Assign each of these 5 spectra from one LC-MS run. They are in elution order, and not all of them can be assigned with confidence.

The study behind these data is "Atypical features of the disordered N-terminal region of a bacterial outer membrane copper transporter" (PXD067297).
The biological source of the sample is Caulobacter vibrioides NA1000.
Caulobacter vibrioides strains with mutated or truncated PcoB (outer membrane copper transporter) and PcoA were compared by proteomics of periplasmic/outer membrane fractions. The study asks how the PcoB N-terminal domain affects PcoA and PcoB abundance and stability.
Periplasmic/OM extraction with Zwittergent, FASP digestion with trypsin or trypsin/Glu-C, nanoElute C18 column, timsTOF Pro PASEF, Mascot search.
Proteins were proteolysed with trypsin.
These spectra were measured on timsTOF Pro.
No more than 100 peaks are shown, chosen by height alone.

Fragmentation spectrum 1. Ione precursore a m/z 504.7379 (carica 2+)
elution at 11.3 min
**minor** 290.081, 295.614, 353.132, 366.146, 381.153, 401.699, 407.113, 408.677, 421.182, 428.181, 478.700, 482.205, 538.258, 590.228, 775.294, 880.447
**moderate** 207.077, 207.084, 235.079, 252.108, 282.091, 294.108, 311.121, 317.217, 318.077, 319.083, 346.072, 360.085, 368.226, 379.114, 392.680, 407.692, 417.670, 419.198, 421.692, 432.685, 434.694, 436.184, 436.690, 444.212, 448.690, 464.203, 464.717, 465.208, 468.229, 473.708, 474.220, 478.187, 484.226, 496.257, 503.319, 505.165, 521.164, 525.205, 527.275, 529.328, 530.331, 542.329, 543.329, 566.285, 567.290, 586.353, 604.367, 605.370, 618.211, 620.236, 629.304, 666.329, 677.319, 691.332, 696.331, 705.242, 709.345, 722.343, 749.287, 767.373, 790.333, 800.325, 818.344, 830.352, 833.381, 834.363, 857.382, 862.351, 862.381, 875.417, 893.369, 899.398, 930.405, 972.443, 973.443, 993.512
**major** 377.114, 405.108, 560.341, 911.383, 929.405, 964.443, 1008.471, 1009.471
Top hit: NHETSVGLK, carrying an aluminium ion in place of three protons (+23.958 Da) at an undetermined site, probability 0.45 / something else, probability 0.55
Fragment annotation:
235.079 b2-17
252.108 b2
317.217 y3
377.114 a3
405.108 b3
586.353 y6-18
604.367 y6
749.287 b7
834.363 a8
862.351 b8
1008.471 precursor
1009.471 precursor 13C

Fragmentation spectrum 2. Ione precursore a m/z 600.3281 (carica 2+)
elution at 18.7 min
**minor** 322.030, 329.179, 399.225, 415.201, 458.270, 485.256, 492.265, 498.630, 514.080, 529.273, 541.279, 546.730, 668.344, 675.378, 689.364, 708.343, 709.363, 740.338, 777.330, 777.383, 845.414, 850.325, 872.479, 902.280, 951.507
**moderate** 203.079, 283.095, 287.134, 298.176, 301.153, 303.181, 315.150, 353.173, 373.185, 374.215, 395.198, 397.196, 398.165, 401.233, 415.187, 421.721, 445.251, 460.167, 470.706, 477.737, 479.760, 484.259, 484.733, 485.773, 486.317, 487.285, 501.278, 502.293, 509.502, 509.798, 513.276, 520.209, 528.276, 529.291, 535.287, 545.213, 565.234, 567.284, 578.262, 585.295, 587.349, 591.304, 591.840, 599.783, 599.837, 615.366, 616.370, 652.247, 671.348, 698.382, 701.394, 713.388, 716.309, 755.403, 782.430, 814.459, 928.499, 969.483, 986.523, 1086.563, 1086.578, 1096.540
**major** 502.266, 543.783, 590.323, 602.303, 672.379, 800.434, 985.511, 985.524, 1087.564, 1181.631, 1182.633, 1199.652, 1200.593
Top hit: ITGGAQGLGAAAGR, probability 0.99
PTMs: none
Cleavages seen: 11 of 13
From protein: D-xylose 1-dehydrogenase (CCNA_00246, A0A0H3C5H2)
Specificity: one end was not made by the enzyme
Fragment annotation:
287.134 internal TGGA
303.181 y3
329.179 b4
374.215 y4
445.251 y5
485.256 y6-17
502.266 y6
528.276 b6
543.783 y13^2
567.284 b7-18
585.295 b7
615.366 y7
616.370 y7 13C
672.379 y8
698.382 b8
755.403 b9
800.434 y9
928.499 y11
951.507 b12-17
985.511 y12
986.523 y12 13C
1086.563 y13
1199.652 precursor

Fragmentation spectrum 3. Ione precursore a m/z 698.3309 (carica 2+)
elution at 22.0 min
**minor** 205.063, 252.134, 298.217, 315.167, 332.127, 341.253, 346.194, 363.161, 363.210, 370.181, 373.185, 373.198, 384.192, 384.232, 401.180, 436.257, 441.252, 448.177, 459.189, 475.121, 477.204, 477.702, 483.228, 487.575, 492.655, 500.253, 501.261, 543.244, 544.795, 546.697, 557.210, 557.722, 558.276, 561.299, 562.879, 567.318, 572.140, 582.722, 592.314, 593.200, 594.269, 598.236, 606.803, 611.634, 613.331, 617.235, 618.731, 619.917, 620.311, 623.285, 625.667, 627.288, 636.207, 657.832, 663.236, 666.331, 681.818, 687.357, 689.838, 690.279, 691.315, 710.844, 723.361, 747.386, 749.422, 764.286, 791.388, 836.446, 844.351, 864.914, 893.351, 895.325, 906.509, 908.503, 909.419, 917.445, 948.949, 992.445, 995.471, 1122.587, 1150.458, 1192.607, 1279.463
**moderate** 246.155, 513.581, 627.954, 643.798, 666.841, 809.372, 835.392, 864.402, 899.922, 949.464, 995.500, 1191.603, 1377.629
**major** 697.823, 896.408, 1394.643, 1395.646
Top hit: M(+15.99)GPVVSETQW(+3.99)NK, probability 0.35 / something else, probability 0.65
Fragment annotation:
205.063 b2
401.180 b4
436.257 b5-64
500.253 b5
501.261 b5 13C
666.331 precursor-64^2
809.372 y6
896.408 y7
995.471 y8
1191.603 y10
1192.607 y10 13C
1395.646 precursor

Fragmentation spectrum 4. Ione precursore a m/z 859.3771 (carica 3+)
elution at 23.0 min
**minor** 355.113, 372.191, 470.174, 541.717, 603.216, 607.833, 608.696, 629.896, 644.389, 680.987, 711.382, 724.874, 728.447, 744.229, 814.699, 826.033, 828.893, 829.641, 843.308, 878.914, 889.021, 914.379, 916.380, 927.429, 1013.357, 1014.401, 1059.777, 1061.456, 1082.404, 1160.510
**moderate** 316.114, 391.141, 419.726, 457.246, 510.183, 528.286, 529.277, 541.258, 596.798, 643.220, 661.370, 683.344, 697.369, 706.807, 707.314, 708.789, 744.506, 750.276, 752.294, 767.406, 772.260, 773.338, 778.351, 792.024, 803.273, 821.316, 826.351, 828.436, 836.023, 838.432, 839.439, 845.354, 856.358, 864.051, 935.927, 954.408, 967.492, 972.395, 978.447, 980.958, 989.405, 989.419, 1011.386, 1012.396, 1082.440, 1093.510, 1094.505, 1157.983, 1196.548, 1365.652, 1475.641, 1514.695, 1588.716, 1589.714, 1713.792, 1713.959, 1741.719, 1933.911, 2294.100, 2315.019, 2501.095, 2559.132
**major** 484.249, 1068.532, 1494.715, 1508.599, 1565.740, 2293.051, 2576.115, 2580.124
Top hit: KAGEAAPAAAETPAEEAPAAETEEGEG plus a sodium ion in place of a proton (+21.982 Da), site not determined, probability 0.90
From protein: Large ribosomal subunit protein uL3 (rplC, Q9A8V3)
Fragment annotation:
316.114 internal EGE
391.141 y4
419.726 b10^2
457.246 b5
484.249 b11^2
528.286 b6
643.220 y6
683.344 b15^2
767.406 b9
772.260 y7
838.432 b10
839.439 b10 13C
843.308 y8
967.492 b11
1011.386 y10
1012.396 y10 13C
1068.532 b12
1082.440 y11
1093.510 b23^2
1365.652 b15
1494.715 b16
1508.599 y15
1565.740 b17
1933.911 b21
2315.019 b24
2501.095 b26
2576.115 precursor

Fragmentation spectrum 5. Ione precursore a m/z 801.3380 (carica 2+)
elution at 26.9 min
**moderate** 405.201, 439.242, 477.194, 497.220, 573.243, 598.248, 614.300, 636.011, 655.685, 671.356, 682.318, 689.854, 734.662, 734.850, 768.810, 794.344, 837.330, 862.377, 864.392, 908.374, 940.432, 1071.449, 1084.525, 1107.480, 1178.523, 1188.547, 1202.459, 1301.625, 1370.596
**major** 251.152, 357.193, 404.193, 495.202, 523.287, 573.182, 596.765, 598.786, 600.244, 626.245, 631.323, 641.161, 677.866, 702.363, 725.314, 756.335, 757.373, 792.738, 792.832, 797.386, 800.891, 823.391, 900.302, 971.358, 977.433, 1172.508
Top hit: C(+39.99)HTIMNC(+57.02)AQVC(+57.02)PK, probability 0.70 / something else, probability 0.30
Fragment annotation:
404.193 y3
477.194 b4-18
495.202 b4
598.248 a5
614.300 y5-17
626.245 b5
631.323 y5
702.363 y6
792.832 precursor-17^2
862.377 y7
900.302 b7
971.358 b8
1107.480 y9